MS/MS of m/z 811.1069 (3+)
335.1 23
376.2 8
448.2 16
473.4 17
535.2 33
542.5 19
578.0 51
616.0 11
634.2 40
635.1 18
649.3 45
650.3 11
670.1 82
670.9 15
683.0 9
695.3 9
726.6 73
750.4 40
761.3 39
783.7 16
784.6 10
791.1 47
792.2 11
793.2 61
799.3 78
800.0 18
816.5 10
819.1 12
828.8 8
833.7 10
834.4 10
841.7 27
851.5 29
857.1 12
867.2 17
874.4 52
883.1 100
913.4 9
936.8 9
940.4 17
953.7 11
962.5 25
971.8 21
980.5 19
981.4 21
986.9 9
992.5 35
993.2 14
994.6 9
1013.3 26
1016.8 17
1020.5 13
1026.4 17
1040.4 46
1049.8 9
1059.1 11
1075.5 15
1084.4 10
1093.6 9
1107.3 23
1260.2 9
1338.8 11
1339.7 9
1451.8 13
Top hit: (tmt)-TLSNPLDLALALETTNSLC(cam)R
Posterior probability: 90%
Other candidates: none
Modifications: a TMT 6/10/11-plex tag on the N-terminus and carbamidomethylation on C19
Theoretical neutral mass: 2430.2991 Da
Precursor error: -0.1 ppm
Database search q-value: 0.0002
Stretches of unproven order: T1-L2, S3-A9, C19-R20
Ion assignments: 883.1 b15-H2O++ | 670.1 b11++ | 726.6 b12++ | 578.0 b9++ | 791.1 b13++ | 1040.4 b18-H2O++ | 649.3 y5 | 750.4 y6 | 634.2 b10++ | 992.5 b17++ | 535.2 y4 | 851.5 y7 | 841.7 b14++ | 335.1 y2 | 980.5 y8 | 448.2 y3 | 1075.5 y9-H2O | 1451.8 b12 | 650.3 y5 M+1 | 1338.8 b11 | 1339.7 b11 M+1 | 1093.6 y9 | 994.6 y18++

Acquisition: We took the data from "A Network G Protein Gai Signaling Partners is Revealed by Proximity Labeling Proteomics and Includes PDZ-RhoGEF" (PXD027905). Biological source: Homo sapiens. Proteins were digested with trypsin. Data were collected with CID fragmentation on Orbitrap Fusion. MS2 resolution: low (0.5 m/z tolerance).